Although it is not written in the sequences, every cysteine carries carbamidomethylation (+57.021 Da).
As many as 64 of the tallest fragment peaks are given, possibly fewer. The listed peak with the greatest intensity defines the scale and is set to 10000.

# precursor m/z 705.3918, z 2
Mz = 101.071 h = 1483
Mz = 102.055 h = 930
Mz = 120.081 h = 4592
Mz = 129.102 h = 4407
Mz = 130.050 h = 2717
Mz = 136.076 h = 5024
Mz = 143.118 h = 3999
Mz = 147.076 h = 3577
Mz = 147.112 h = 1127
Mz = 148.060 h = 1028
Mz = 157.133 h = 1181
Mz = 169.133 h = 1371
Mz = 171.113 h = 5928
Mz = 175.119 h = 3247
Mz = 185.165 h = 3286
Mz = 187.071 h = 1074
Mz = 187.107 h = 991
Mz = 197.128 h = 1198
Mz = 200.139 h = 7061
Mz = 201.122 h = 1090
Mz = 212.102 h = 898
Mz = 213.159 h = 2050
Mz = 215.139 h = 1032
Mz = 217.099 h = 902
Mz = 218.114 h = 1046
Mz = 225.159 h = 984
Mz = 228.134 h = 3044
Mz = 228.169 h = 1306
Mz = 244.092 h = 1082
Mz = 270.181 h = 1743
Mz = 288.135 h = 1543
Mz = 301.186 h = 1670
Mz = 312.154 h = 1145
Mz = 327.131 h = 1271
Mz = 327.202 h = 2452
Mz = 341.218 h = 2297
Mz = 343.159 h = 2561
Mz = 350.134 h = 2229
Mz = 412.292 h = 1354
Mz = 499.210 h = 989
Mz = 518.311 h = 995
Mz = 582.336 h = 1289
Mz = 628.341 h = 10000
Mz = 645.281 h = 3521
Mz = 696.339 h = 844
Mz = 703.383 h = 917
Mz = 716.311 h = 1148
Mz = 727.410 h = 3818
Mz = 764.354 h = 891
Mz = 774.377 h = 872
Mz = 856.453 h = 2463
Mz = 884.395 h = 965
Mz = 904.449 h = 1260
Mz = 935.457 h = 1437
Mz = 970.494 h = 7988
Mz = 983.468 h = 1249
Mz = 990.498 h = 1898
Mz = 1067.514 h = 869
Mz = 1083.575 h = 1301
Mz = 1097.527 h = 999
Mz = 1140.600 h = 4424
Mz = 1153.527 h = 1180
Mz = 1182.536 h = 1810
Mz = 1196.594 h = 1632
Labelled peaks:
175.119	y(1) +R
628.341	y(6)
727.410	y(7) +V
856.453	y(8) +E
970.494	y(9) +N
1083.575	y(10) +I
1140.600	y(11) +G
171.113	b(2) +VA
270.181	b(3) +V
327.202	b(4) +G
143.118	a(2)
228.134	int(AVG)
312.154	int(VPS[Formyl])
341.218	int(AVGI)
343.159	int(NEV)
102.055	imm E
Best hit: VAVGINEVPS[Formyl]GLAR, strong, 85%; or other, very weak, 15%
Monoisotopic mass: 1408.7674 Da; Bonds covered: 8 of 13; Observed mass: 1408.769 Da; Order not fixed by the main ion series: V1-A2, P9-A13

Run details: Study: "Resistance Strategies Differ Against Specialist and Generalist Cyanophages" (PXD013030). Conditions of this sample: organism: Synechococcus; treatment: cyanophage infection. Enzyme used for proteolysis: trypsin. The peptide ions were fragmented by HCD; the mass spectrometer was Q Exactive.